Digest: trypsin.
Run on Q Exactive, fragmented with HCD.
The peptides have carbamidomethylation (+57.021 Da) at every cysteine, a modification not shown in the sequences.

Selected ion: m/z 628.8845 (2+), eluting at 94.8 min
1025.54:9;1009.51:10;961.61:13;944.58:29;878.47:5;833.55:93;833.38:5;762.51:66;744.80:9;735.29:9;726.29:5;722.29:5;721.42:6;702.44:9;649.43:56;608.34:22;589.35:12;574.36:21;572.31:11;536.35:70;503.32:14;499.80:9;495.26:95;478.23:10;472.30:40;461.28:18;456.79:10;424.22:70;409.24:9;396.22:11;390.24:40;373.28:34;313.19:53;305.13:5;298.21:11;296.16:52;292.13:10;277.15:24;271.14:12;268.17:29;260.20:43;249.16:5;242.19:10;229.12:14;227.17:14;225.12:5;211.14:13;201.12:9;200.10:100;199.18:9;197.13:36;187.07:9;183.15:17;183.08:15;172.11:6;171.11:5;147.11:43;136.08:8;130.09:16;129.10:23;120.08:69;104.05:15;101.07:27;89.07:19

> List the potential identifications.
[-17.0265]-QLAQALIYLLK
Match confidence: confident
Lower-ranked matches: nothing close

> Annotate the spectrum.
Imm-Q 101.07, y1-H2O 129.10, y1-NH3 130.09, Imm-Y 136.08, y1 147.11, int. AQ-CO 172.11, a2 197.13, int. LI-CO 199.18, int. AQ 200.10, b2 225.12, int. LI 227.17, y2-H2O 242.19, int. IY-CO 249.16, y2 260.20, a3 268.17, int. AQA 271.14, int. IY 277.15, b3 296.16, int. ALI 298.21, int. LAQ 313.19, y3 373.28, int. LIY 390.24, a4 396.22, b4 424.22, int. ALIY 461.28, b5-NH3 478.23, b5 495.26, int. LIYL 503.32, y4 536.35, b6 608.34, y5 649.43, b7 721.42, y6 762.51, y7 833.55, y8-NH3 944.58, y8 961.61

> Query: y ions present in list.
y1, y2, y3, y4, y5, y6, y7 and y8.

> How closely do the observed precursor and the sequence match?
The theoretical m/z is 628.8843, which gives an error of +0.3 ppm.